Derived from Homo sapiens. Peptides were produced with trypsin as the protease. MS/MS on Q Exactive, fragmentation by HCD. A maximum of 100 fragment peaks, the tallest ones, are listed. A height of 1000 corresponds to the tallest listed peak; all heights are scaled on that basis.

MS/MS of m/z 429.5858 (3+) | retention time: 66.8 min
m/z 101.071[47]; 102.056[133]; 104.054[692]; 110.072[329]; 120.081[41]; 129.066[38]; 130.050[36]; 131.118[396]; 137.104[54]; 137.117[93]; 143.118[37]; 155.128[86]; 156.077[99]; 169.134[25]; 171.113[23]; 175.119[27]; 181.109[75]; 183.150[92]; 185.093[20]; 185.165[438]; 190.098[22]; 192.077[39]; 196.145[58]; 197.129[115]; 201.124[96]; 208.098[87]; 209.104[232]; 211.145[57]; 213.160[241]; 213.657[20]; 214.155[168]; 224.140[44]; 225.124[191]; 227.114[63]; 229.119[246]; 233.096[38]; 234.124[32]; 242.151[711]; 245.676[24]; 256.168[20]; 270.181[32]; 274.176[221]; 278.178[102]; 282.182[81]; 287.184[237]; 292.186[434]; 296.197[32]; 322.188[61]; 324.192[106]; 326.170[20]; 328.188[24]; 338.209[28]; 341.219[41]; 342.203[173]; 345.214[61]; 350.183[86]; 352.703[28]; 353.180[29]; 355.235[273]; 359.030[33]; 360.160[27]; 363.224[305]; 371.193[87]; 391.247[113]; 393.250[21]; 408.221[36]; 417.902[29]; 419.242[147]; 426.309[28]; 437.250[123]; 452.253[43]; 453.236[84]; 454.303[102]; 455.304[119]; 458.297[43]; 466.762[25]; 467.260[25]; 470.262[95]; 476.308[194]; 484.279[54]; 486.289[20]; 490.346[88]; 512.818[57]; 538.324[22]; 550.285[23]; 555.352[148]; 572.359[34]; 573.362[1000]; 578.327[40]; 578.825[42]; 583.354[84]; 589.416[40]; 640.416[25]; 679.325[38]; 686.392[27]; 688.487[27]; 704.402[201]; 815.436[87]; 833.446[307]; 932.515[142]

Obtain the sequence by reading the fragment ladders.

Charge 3+ and m/z 429.5858 put the neutral mass of the precursor at 1285.736 Da.

y series read C-terminus first; origin at water plus a proton (19.018):
y1 155.128: +136.110 = K(+8.01)
y2 292.186: +137.058 = H
y3 363.224: +71.038 = A
y4 476.308: +113.084 = L/I
y5 573.362: +97.054 = P
y6 704.402: +131.040 = M
y7 833.446: +129.044 = E
y8 932.515: +99.069 = V
Last y -> MH+ (whole peptide): 354.23 = an unassigned stretch

b series, reading in from the N-terminus, initial value a proton (1.007):
b2 242.151: +241.144 = a mass that would fit L/I + Q
b3 355.235: +113.084 = L/I
b4 454.303: +99.068 = V

Together the steps give [241.144 Da]LVEMPLAHK(+8.01), with each open stretch written as its mass. L stands for leucine or isoleucine, which have the same mass.

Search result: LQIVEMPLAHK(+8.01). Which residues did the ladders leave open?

Gap 241.144 -> LQ (241.143)
The whole peptide comes to 1285.731 Da, against 1285.736 measured.

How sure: 99%
Marked peaks: imm Q at 101.071 | imm E at 102.056 | imm M at 104.054 | imm H at 110.072 | y1-H2O+ at 137.117 | y1+ at 155.128 | internal AH-CO at 181.109 | internal PL-CO at 183.150 | internal IV-CO at 185.165 | internal VE-CO at 201.124 | internal AH at 209.104 | internal PL at 211.145 | internal IV at 213.160 | a2+ at 214.155 | b2-H2O+ at 224.140 | b2-NH3+ at 225.124 | internal VE at 229.119 | b2+ at 242.151 | y2-H2O+ at 274.176 | internal PLA at 282.182 | y5++ at 287.184 | y2+ at 292.186 | internal LAH at 322.188 | internal IVE-H2O at 324.192 | b3-NH3+ at 338.209 | internal QIV at 341.219 | internal IVE at 342.203 | y3-H2O+ at 345.214 | y6++ at 352.703 | b3+ at 355.235 | internal VEM at 360.160 | y3+ at 363.224 | y7-H2O++ at 408.221 | internal PLAH at 419.242 | a4+ at 426.309 | b4+ at 454.303 | y4-H2O+ at 458.297 | y8++ at 466.762 | y8++ M+1 at 467.260 | internal QIVE at 470.262 | y4+ at 476.308 | y5+ at 573.362 | y10-H2O++ at 578.327 | y10-H2O++ M+1 at 578.825 | y6+ at 704.402 | y7-H2O+ at 815.436 | y7+ at 833.446 | y8+ at 932.515